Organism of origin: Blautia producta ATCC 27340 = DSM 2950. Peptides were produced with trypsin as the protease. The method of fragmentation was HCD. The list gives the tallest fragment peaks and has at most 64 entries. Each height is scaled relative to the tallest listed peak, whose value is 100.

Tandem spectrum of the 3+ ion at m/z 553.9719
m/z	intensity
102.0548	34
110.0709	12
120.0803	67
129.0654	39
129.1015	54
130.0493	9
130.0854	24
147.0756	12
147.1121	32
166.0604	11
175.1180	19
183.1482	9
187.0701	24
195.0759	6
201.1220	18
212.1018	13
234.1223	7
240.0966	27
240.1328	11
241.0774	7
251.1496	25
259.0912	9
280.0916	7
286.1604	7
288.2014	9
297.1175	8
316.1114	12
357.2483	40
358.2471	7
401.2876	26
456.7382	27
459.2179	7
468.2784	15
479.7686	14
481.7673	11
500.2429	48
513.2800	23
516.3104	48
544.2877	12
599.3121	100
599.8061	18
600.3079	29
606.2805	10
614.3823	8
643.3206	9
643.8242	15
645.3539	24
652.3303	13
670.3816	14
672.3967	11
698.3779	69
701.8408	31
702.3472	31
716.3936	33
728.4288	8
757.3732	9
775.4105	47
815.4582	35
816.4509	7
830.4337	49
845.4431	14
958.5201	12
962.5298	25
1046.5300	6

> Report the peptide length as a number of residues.
Residues: 14.

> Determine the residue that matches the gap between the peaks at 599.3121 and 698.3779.
The distance between the peaks is 99.0658, which fits the residue mass of valine (V), 99.0684.

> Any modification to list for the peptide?
No modifications to list.

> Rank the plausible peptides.
IRDDVVFSNKEPLK
Confidence in the match: 0.99

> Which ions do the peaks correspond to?
immonium E 102.0548 | immonium F 120.0803 | y1-H2O 129.1015 | y1-NH3 130.0854 | y1 147.1121 | y3 357.2483 | int. SNKE 459.2179 | y4-H2O 468.2784 | y8 2+ 481.7673 | b4 500.2429 | b5 599.3121 | y5 614.3823 | b11-H2O 2+ 643.3206 | b11-NH3 2+ 643.8242 | b11 2+ 652.3303 | a6 670.3816 | b6 698.3779 | y6 728.4288 | y7 815.4582 | b7 845.4431 | y8 962.5298 | b9 1046.5300
Further peaks fit a co-eluting peptide: EQGEEEKNAEDLIR (3+), giving y1 175.1180 | y2 288.2014 | y3 401.2876 | y4 516.3104 | y5 645.3539 | y6 716.3936 | y7 830.4337